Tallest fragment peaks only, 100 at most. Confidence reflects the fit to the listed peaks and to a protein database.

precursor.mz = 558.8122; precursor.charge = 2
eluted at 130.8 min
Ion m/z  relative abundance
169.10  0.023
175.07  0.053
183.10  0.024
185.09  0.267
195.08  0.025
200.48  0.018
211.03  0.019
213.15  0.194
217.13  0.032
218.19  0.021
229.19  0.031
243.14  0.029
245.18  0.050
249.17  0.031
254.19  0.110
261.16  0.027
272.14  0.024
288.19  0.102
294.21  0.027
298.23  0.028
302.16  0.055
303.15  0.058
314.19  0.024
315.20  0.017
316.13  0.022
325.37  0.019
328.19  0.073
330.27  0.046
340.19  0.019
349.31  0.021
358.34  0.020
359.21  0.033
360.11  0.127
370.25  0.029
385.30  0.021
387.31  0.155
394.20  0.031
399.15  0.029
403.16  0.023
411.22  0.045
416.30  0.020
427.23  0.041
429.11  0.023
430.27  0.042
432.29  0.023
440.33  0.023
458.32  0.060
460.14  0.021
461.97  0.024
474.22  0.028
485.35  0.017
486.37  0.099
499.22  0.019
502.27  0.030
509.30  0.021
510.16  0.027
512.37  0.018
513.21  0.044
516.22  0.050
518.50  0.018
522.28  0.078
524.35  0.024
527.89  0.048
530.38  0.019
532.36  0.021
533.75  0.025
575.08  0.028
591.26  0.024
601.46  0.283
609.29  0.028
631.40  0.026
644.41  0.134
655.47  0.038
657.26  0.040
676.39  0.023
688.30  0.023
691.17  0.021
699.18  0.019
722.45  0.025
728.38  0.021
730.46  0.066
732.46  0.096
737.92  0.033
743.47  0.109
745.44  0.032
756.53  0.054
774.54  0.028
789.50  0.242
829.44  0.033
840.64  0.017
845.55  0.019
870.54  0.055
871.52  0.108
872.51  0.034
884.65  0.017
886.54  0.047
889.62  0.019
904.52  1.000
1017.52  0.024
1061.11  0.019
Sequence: VLDGMDVVLR
Assignment confidence: high
PTMs: none; Formula: C48H85N13O15S; Calculated mass: 1115.6009 Da; Explained intensity: 51%; Cleavages seen: 9 of 9; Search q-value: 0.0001; Order not shown by the fragments: none
Assignments:
| m/z | ion |
|---|---|
| 175.07 | y1+ |
| 185.09 | a2+ |
| 213.15 | b2+ |
| 288.19 | y2+ |
| 328.19 | b3+ |
| 370.25 | y3-NH3+ |
| 385.30 | b4+ |
| 387.31 | y3+ |
| 486.37 | y4+ |
| 516.22 | b5+ |
| 601.46 | y5+ |
| 631.40 | b6+ |
| 730.46 | b7+ |
| 732.46 | y6+ |
| 789.50 | y7+ |
| 829.44 | b8+ |
| 886.54 | y8-H2O+ |
| 904.52 | y8+ |
| 1017.52 | y9+ |

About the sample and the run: Derived from Leishmania donovani. Conditions of this sample: strain: HU3; material: promastigote cells; time: mid-logarithmic growth phase; medium: RPMI with 10% fetal bovine serum and hemin. The digestion used trypsin. Spectra from LTQ Orbitrap Velos. Fragment m/z values are accurate only to about 0.5.